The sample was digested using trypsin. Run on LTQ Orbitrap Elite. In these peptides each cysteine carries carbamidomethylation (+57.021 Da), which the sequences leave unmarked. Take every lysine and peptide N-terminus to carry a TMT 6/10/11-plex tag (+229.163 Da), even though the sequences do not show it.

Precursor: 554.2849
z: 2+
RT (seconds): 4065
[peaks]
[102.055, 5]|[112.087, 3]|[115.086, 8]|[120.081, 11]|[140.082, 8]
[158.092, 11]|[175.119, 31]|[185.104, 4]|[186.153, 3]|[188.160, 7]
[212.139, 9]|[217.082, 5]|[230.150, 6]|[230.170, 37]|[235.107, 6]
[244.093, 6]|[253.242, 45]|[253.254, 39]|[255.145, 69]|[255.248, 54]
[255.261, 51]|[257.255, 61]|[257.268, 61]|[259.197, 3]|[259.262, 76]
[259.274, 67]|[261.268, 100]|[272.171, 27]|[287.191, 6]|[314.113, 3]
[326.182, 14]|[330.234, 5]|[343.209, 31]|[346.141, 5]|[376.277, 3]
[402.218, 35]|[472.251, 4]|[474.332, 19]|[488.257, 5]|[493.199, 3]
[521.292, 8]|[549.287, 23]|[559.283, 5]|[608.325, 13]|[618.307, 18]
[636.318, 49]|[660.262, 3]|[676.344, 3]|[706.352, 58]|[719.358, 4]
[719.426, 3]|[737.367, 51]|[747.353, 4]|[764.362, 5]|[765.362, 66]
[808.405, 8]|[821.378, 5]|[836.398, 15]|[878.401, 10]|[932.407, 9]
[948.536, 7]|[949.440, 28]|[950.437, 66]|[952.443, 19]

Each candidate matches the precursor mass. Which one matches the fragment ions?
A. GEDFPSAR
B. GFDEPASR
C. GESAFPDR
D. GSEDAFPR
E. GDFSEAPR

Option: E; peptide: GDFSEAPR.

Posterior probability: 0.99
Peak assignments: y1 = 175.119; y2 = 272.171; y3 = 343.209; y4 = 472.251; y5 = 559.283; y6 = 706.352; y7 = 821.378; b1 = 287.191; b2 = 402.218; b3 = 549.287; b4 = 636.318; b5 = 765.362; b6 = 836.398; y1-NH3 = 158.092; y2-NH3 = 255.145; y3-NH3 = 326.182; b4-H2O = 618.307; b5-H2O = 747.353; a1 = 259.197; a3 = 521.292; a4 = 608.325; a5 = 737.367; a6 = 808.405; immonium E = 102.055; immonium R-NH3 = 112.087; immonium F = 120.081; cleaved tag = 230.170